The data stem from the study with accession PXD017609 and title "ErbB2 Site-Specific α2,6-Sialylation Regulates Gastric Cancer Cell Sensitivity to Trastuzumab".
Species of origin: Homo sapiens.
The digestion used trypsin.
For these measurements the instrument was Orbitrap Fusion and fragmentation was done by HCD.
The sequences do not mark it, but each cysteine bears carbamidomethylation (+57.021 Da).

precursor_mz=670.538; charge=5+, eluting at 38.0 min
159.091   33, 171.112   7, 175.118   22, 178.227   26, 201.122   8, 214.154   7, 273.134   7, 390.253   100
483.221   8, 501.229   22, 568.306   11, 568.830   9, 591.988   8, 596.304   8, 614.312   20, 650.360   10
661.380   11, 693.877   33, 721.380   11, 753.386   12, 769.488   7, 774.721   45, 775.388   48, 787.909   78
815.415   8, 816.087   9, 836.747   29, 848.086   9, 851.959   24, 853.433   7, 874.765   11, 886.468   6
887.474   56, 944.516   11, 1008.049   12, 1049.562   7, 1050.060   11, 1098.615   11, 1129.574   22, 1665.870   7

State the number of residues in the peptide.
Residue count: 28.

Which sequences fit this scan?
LGSQDLLNWCM[Oxidation]QIAKGMSYLEDVRLVHR
P(correct): 98%

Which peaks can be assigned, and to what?
175.12 (y1) | 390.25 (y6²⁺) | 568.83 (y9²⁺) | 650.36 (y10²⁺) | 693.88 (y11²⁺) | 787.91 (y13²⁺) | 851.96 (y14²⁺) | 568.31 (y14³⁺) | 887.47 (y15²⁺) | 591.99 (y15³⁺) | 1008.05 (y17²⁺) | 721.38 (y18³⁺) | 774.72 (y19³⁺) | 836.75 (y20³⁺) | 874.77 (y21³⁺) | 171.11 (b2) | 501.23 (b5) | 614.31 (b6) | 483.22 (b5-H2O) | 596.30 (b6-H2O) | 159.09 (imm W)

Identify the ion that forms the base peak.
The ion y6²⁺ accounts for m/z 390.253: the last 6 residues (VRLVHR), charge 2+.

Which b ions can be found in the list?
b2, b5 and b6.